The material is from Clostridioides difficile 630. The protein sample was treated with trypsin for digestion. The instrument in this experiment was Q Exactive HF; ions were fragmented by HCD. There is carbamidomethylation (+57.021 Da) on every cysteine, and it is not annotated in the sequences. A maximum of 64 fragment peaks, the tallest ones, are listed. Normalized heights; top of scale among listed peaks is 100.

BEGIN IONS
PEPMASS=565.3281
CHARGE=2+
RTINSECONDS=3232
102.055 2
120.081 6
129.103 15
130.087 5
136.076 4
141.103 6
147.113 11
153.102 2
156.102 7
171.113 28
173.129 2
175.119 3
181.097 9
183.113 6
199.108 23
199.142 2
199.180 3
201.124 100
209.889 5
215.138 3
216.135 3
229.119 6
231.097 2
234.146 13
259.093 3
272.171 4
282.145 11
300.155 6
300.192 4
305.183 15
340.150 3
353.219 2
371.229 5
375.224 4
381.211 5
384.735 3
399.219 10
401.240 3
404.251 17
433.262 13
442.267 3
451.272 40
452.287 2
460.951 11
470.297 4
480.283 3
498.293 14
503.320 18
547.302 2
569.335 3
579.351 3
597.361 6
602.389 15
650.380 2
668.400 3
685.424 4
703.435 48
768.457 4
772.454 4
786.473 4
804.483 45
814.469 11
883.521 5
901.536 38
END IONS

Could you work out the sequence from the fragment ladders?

From precursor m/z 565.3281 and charge 2+, the neutral mass comes to 1128.642 Da.

With water plus a proton (19.018) as the starting point, the y ladder from the C-terminus reads:
y1 147.113: +128.095 = K
y2 234.146: +87.033 = S
y3 305.183: +71.037 = A
y4 404.251: +99.068 = V
y5 503.320: +99.069 = V
y6 602.389: +99.069 = V
y7 703.435: +101.046 = T
y8 804.483: +101.048 = T
y9 901.536: +97.053 = P
Taking the last y ion from MH+ leaves 228.11 = a mass that would fit D + L/I, or E + V, or M + P

These singly charged ions give only part of the sequence: [228.11 Da]PTTVVVASK.

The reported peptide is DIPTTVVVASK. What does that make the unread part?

228.11 Da is DI, whose residues add up to 228.111.
Total: 1128.639 Da calculated, 1128.642 Da from the precursor.

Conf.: 0.99
Peaks accounted for:
201.12,a2
703.44,y7
804.48,y8
451.27,y9++
901.54,y9
171.11,VA internal
199.11,PT internal
503.32,y5
404.25,y4
602.39,y6
305.18,y3
129.10,y1-H2O
498.29,PTTVV internal
234.15,y2
282.15,PTT-H2O internal
147.11,y1
181.10,PT-H2O internal
597.36,PTTVVV internal
300.16,PTT internal
229.12,b2
883.52,y9-H2O
130.09,y1-NH3
685.42,y7-H2O
300.19,TVV internal
786.47,y8-H2O
216.14,y2-H2O
442.27,y9-H2O++
401.24,TTVV internal